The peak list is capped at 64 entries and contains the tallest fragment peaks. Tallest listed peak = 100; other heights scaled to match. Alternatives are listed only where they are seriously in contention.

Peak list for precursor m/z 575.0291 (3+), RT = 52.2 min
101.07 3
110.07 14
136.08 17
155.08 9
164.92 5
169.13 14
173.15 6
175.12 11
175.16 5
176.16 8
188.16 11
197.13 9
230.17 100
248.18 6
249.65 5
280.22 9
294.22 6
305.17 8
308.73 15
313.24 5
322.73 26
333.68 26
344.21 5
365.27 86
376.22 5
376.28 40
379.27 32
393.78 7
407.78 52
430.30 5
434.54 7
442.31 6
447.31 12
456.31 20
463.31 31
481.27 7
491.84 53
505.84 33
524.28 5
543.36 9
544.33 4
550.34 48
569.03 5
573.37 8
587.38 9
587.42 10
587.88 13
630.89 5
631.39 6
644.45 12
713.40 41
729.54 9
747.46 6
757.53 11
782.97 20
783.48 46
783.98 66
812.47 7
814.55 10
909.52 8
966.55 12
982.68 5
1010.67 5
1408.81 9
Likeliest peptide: [+229.1629]-K[+229.1629]GIGPVYSSK[+229.1629], secure
PTMs: a TMT 6/10/11-plex tag on the N-terminus, a TMT 6/10/11-plex tag on K1 and a TMT 6/10/11-plex tag on K10 | Chemical formula: C71[13C]12H138N15[15N]3O20 | Precursor mass error: +0.4 ppm | Explained intensity: 53% | From protein: Adenylosuccinate synthetase isozyme 2 (Adss2, P46664) | Species: Mus musculus | Stretches of unproven order: none
Assigned peaks: {"intact tag": 230.17, "b_4++": 407.78, "y_3": 550.34, "y_4": 713.40, "y_1": 376.28, "b_6++": 505.84, "b_3++": 379.27, "y_2": 463.31, "b_2++": 322.73, "b_5++": 456.31, "Imm-Y": 136.08, "internal-PV-CO": 169.13, "b_2": 644.45, "y_7": 966.55, "b_3": 757.53, "b_4": 814.55, "b_1": 587.42, "a_3": 729.54, "internal-PV": 197.13, "internal-GP": 155.08, "y_6": 909.52, "y_5": 812.47, "b_1++": 294.22, "b_8++ 13C": 631.39, "a_6": 982.68, "p-H2O+++": 569.03, "b_8++": 630.89, "b_6": 1010.67}

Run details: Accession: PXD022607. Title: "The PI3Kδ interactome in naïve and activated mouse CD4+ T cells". The sample derives from Mus musculus. Conditions of this sample: material: CD4+ T cell blasts; extract: streptavidin affinity purification; mixed: p110δ-AviTag vs control pull-down, unstimulated vs TCR-stimulated. The digest was prepared with trypsin. Fragmentation by HCD; spectra measured on Q Exactive Plus.